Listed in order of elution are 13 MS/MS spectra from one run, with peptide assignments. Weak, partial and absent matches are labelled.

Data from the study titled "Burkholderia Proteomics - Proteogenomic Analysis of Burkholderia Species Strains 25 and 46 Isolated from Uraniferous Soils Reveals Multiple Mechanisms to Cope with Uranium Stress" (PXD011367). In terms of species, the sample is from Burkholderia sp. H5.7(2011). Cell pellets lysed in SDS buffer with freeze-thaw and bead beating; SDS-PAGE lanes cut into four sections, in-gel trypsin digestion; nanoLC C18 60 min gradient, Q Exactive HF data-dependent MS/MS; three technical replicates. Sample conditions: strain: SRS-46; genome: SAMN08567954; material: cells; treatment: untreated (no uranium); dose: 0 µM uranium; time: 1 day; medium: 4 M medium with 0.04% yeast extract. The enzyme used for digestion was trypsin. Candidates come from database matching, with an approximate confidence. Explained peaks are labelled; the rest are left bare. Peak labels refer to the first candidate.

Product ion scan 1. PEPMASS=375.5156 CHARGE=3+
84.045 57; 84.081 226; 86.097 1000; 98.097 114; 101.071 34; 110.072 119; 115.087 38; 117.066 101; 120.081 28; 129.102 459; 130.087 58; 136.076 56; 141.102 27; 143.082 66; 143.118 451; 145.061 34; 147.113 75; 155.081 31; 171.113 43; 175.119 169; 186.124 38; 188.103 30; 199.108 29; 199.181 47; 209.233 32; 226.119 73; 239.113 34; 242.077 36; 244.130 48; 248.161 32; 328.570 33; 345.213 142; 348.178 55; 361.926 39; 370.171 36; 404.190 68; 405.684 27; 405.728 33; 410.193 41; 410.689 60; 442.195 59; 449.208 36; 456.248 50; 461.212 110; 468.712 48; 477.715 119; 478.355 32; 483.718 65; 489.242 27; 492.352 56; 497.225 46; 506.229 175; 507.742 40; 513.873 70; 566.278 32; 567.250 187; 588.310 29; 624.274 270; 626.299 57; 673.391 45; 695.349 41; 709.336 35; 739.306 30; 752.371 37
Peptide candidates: unidentified

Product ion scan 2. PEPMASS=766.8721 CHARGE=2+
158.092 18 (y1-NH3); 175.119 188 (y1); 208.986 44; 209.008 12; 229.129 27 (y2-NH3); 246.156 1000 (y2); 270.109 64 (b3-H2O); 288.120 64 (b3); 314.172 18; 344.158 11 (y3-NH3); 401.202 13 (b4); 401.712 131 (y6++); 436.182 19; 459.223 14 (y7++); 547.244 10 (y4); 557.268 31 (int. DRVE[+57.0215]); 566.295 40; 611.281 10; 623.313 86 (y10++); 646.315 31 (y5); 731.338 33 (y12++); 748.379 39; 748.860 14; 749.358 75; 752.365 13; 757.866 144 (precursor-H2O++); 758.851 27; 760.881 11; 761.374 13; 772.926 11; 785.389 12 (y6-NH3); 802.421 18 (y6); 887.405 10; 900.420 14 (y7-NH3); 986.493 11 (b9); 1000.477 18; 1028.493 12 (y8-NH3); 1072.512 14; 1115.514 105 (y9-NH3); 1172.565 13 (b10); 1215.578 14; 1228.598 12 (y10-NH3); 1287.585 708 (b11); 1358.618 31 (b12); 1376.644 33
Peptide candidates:
- ASEISQDRVE[+57.0215]DAR [medium, 75%]

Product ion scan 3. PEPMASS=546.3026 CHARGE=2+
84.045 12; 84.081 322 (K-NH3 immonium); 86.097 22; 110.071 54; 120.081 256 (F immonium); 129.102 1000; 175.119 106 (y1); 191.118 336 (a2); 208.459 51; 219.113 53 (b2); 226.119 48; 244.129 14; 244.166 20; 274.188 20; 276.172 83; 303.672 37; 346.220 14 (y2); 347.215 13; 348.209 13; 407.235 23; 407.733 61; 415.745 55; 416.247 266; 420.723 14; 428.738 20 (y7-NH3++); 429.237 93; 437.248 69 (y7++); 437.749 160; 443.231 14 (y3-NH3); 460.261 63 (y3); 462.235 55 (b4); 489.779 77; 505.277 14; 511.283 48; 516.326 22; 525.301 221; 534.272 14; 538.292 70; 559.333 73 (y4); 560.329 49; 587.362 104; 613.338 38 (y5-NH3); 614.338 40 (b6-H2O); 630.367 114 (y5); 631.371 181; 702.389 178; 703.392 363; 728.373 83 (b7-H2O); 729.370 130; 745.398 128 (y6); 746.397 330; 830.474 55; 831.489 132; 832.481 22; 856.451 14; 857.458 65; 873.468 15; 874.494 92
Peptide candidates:
- AFKDAVNK[+43.0058]R [fairly high, 90%]
Modifications: carbamylation on K8 | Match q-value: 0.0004

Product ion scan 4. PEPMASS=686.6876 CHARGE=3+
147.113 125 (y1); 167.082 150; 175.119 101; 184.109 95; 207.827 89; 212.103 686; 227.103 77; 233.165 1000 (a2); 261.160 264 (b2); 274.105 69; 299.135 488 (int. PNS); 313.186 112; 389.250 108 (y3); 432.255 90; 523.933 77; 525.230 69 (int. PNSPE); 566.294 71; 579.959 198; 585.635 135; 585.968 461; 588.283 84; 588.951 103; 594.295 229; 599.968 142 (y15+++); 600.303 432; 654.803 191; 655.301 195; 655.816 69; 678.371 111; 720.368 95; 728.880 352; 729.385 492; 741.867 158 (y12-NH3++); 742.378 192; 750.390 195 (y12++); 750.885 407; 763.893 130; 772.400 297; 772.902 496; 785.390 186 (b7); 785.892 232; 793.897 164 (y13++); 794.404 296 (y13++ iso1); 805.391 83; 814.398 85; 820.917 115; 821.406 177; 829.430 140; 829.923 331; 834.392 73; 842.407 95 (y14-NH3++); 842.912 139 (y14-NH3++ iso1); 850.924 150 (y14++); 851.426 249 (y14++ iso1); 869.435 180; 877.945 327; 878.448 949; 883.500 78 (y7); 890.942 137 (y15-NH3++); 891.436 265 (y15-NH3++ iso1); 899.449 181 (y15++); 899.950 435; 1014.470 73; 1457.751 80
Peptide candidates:
- IFPNSPEENFSHK[+43.0058]VNKK [very low, 35%]
- IFPNSPEENFSHKVNK[+43.0058]K [very low, 35%]
- IFPNSPEENFSHKVNKK[+43.0058] [very low, 10%]
The doubt is over which residue is modified.

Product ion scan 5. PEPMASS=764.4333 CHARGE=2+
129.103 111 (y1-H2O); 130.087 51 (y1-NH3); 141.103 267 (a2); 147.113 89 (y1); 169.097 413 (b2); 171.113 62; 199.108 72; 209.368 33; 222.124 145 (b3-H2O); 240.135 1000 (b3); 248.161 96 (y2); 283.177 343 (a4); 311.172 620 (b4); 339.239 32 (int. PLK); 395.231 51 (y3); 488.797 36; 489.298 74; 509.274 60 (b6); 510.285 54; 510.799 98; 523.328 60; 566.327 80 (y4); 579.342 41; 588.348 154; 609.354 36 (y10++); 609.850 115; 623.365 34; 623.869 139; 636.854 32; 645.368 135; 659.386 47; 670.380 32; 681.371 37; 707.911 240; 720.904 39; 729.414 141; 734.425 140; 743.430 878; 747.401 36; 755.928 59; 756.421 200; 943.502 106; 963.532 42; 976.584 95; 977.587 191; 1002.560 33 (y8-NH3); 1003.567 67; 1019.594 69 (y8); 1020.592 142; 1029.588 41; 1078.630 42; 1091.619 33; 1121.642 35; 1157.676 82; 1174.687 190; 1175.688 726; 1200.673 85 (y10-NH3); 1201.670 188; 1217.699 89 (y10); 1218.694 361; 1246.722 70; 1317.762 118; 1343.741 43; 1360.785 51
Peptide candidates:
- APAAPTPLKDK[+43.0058]FTK [low, 45%]
- APAAPTPLK[+43.0058]DKFTK [low, 40%]
The doubt is over which residue is modified.

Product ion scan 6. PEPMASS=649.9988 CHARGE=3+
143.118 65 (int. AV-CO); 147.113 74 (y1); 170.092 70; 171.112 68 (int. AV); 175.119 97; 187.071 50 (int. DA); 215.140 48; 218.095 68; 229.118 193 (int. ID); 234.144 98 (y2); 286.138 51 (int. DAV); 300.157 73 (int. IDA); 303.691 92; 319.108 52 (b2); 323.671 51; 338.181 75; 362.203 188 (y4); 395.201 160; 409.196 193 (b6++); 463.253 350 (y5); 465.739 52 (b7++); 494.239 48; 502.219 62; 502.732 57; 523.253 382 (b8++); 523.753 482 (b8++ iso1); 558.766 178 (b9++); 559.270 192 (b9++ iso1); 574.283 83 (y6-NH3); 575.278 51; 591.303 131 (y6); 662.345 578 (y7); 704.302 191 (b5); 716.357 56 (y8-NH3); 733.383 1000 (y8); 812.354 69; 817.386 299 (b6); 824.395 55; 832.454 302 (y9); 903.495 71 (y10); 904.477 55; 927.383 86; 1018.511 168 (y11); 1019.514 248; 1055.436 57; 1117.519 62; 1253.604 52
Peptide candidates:
- [+57.0215]-M[+15.9949]NKQELIDAVAAQTGASK [low, 60%]
- M[+15.9949]NKQE[+57.0215]LIDAVAAQTGASK [very low, 5%]
The doubt is over which residue is modified.

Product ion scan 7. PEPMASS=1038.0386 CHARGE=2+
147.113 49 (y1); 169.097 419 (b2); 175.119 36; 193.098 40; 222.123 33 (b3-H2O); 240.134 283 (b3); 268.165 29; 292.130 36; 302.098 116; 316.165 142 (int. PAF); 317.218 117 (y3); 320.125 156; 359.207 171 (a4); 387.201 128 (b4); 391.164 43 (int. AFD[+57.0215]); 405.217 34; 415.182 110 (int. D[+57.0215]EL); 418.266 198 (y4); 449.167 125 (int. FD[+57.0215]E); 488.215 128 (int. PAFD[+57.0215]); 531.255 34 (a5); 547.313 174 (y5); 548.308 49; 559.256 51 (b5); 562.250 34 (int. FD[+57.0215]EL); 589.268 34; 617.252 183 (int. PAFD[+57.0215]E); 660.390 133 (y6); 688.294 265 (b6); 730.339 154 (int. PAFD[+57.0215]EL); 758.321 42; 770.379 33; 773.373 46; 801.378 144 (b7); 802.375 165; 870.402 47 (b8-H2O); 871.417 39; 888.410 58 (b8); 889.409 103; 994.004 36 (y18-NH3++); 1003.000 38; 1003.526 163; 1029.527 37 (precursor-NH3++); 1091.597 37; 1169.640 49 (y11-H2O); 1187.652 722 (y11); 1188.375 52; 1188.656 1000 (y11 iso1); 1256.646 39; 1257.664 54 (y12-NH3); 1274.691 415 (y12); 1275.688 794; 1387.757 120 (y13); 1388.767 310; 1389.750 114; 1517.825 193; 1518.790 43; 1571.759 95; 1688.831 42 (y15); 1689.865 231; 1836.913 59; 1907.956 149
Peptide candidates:
- APAFD[+57.0215]ELSPSTELLETGIK [medium, 70%]
- APAFDE[+57.0215]LSPSTELLETGIK [very low, 5%]
The doubt is over which residue is modified.

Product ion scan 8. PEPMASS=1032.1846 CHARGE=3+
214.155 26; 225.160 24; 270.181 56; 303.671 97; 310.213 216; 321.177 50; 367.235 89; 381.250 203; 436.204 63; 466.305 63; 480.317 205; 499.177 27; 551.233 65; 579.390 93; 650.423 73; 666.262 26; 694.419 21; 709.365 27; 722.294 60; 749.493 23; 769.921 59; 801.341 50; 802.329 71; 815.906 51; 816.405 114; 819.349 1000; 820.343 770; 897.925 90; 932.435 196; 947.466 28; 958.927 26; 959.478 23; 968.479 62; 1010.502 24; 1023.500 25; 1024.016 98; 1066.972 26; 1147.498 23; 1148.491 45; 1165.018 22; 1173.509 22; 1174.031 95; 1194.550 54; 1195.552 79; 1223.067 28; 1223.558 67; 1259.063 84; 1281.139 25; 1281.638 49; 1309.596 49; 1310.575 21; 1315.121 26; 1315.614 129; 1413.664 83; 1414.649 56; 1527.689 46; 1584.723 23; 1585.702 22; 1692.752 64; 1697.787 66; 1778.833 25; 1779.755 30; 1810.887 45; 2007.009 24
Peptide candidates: none found

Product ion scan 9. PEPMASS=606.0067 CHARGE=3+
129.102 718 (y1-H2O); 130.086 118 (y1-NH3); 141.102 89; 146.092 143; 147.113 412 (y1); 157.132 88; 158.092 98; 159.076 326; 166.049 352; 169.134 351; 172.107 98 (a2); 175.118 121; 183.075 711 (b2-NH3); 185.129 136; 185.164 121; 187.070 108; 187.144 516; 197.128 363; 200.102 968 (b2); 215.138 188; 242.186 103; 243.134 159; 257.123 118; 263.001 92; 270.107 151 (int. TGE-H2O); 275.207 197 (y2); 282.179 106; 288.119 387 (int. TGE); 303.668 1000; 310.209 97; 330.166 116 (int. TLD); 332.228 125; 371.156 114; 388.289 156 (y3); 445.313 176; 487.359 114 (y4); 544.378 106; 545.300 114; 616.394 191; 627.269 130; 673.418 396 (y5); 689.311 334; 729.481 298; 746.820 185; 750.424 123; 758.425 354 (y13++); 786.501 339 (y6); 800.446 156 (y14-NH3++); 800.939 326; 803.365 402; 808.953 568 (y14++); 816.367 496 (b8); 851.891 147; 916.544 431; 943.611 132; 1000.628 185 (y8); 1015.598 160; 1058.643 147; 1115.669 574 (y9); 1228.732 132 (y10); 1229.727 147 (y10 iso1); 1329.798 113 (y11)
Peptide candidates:
- AQTGETLDTLLE[+57.0215]VIKK [very low, 25%]
- AQTGE[+57.0215]TLDTLLEVIKK [very low, 20%]
- AQTGETLD[+57.0215]TLLEVIKK [very low, 15%]
- AQTGETLDTLLEVIK[+57.0215]K [very low, 10%]
The doubt is over which residue is modified.

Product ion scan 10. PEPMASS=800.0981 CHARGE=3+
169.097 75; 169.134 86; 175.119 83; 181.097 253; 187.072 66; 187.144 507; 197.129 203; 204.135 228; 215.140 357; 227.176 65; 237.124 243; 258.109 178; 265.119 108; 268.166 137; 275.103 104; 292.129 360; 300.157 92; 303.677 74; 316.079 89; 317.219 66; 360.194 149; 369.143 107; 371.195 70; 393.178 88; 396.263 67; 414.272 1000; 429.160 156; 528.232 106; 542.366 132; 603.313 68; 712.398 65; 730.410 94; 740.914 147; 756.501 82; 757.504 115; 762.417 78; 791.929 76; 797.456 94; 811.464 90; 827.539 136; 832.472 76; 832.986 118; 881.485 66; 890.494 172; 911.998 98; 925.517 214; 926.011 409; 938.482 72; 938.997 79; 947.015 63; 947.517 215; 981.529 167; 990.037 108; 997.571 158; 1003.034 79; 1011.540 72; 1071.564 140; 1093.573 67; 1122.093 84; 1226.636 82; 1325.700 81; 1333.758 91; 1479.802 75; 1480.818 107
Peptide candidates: not identified

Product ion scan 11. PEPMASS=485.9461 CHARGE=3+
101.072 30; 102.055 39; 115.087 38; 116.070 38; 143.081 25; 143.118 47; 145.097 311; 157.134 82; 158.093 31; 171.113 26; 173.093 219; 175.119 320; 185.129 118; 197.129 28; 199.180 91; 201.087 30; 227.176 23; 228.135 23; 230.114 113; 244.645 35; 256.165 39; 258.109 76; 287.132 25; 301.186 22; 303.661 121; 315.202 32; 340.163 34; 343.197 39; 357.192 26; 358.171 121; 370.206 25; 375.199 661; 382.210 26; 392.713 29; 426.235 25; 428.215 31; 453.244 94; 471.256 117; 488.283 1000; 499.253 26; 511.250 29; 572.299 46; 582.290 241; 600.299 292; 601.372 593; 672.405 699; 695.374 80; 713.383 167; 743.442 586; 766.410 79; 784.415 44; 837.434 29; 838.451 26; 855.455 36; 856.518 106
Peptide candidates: unassigned

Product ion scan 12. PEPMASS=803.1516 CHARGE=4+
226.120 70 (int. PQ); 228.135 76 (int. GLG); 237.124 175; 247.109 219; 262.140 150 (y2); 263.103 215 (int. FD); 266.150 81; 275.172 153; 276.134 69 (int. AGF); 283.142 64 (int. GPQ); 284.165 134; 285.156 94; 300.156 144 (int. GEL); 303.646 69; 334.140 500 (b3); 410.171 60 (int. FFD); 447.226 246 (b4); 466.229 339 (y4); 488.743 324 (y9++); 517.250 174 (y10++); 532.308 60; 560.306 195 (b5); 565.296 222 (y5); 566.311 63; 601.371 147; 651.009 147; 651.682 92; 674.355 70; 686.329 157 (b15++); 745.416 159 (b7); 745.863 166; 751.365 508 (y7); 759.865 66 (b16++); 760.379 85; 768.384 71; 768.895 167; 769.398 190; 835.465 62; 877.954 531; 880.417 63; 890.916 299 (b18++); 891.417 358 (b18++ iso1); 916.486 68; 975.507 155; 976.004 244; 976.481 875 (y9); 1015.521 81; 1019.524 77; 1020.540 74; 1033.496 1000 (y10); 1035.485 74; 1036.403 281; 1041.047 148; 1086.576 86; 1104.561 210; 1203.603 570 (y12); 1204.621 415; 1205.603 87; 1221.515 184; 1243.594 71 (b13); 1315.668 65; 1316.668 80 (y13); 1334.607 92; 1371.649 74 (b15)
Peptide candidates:
- FGELLGKPN[+0.9840]GGGDAGFFDLLGLGPQGEVGFDK [fairly high, 85%]
Modifications: deamidation on N9 | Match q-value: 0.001

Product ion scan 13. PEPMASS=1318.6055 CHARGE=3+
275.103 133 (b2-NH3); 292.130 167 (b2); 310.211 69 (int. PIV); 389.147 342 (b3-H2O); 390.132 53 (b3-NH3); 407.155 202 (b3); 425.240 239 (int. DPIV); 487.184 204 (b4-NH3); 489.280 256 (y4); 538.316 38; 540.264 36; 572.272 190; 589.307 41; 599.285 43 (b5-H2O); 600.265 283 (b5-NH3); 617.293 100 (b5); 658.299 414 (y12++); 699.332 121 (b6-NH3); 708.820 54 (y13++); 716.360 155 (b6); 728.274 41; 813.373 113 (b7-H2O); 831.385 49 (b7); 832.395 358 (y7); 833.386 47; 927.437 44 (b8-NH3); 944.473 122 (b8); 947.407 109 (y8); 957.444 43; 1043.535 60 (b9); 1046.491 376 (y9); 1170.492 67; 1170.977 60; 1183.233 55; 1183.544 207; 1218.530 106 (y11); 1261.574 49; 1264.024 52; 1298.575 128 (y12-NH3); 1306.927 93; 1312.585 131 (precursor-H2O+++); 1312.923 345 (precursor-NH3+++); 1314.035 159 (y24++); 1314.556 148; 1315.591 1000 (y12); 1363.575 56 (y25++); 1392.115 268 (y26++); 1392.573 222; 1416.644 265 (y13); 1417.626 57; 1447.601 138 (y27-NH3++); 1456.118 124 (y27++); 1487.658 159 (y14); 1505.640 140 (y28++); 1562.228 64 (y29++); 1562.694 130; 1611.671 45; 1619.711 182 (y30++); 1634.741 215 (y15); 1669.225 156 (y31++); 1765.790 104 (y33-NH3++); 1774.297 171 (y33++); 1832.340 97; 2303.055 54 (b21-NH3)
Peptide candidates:
- QYDPIVDLVQGVTADNYFGSVFATPGDVDNNDNSLR, carrying a potassium ion in place of a proton (+37.956 Da) at an undetermined site [fairly high, 90%]